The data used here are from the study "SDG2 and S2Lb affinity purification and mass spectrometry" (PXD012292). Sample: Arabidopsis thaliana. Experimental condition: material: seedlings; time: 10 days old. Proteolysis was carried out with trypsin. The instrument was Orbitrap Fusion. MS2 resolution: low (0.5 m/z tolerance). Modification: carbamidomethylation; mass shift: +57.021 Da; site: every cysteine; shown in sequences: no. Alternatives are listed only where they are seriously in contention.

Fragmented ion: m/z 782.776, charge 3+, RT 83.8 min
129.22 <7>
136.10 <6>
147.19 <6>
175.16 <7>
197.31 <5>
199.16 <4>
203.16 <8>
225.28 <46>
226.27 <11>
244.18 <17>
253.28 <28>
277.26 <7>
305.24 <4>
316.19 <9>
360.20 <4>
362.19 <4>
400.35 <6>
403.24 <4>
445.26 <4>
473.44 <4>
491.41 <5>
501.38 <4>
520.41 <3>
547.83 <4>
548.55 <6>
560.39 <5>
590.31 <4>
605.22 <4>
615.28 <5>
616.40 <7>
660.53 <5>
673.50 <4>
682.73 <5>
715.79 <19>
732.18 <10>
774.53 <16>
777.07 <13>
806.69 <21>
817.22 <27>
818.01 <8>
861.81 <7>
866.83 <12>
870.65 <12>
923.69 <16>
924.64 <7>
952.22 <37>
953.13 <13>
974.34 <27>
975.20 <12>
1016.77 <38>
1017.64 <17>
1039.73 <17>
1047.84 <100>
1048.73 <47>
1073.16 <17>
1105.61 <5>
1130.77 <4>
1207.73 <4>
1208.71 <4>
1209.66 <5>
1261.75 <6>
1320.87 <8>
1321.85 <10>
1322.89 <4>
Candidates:
#1 [Delta:H(2)C(2)]-IIFTNVGNPHALGQKPLTFPR, probable
Modified residues: an acetaldehyde adduct on the N-terminus | Bond coverage: 8 of 20 | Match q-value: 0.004 | Neutral mass: 2345.306 Da | Residues the ladder does not order: I1-I2, G7-H10, A11-L17, T18-P20
Peaks accounted for: 175.16 [y1], 225.28 [a2], 253.28 [b2], 400.35 [b3], 501.38 [b4], 520.41 [y4], 560.39 [b10 2+], 777.07 [p-H2O 3+], 817.22 [y15 2+], 866.83 [y16 2+], 923.69 [y17 2+], 974.34 [y18 2+], 1047.84 [y19 2+]